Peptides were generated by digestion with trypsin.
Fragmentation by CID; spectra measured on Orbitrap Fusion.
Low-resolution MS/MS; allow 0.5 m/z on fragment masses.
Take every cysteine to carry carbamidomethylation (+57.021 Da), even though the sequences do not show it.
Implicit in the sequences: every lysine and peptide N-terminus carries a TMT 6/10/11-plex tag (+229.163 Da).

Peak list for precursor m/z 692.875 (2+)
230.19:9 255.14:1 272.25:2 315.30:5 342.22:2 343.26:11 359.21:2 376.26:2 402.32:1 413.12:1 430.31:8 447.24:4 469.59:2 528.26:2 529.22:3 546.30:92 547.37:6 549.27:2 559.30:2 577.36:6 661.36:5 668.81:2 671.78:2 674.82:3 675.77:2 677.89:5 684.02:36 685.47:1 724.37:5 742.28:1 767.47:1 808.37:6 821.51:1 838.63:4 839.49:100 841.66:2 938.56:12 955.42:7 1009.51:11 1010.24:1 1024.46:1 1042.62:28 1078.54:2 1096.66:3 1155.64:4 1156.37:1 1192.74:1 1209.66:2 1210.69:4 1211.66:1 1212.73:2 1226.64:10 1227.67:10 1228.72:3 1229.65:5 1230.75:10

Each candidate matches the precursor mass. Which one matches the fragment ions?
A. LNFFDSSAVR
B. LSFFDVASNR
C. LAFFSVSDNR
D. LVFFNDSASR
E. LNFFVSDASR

Answer B: LSFFDVASNR. For the b and y ions, the match counts are 3 for A, 16 for B, 5 for C, 3 for D and 3 for E.

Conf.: secure, 99%
Peak identities: 447.24 (y4); 546.30 (y5 +V); 661.36 (y6 +D); 808.37 (y7 +F); 955.42 (y8 +F); 1042.62 (y9 +S); 343.26 (b1 +L); 430.31 (b2 +S); 577.36 (b3 +F); 724.37 (b4 +F); 839.49 (b5 +D); 938.56 (b6 +V); 1009.51 (b7 +A); 1096.66 (b8 +S); 1210.69 (b9 +N); 272.25 (y2-NH3); 529.22 (y5-NH3); 1078.54 (b8-H2O); 315.30 (a1); 402.32 (a2); 684.02 (p-H2O²⁺); 547.37 (y5+i); 1211.66 (b9+i)